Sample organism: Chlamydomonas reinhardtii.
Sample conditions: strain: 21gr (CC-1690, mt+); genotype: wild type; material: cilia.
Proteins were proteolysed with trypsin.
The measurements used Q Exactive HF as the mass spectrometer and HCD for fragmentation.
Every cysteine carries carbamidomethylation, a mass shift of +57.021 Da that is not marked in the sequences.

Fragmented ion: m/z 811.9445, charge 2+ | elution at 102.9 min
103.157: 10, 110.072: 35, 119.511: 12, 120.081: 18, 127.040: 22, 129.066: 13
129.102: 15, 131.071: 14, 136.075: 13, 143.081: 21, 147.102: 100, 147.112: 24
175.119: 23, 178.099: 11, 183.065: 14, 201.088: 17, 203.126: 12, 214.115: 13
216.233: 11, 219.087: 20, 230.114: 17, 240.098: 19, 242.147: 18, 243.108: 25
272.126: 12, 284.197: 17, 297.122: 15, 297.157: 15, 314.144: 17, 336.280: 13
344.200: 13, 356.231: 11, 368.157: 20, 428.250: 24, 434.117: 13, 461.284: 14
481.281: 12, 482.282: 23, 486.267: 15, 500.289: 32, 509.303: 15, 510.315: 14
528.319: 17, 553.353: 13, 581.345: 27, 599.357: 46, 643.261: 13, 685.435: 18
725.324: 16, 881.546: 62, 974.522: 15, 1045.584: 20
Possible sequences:
#1 AGNAAEEVPVGPGITIK (confidence 90%)
Modifications: none | Monoisotopic mass: 1621.8675 Da | Error: +4.3 ppm | Share of listed intensity explained: 21% | Bonds covered: 6 of 16 | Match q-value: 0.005 | Protein: TOG domain-containing protein (CHLRE_10g444400v5, A0A2K3DAQ4) | Position in protein: 426-442 | Order not shown by the fragments: A1-G2, A5-E7, P9-I16
Ions assigned: y(1) +K (147.112), y(9) (881.546), b(2) +AG (129.066), b(3) +N (243.108), b(4) +A (314.144), b(7) +AEE (643.261), y(1)-H2O (129.102), b(4)-NH3 (297.122), b(5)-NH3 (368.157), int AAE (272.126)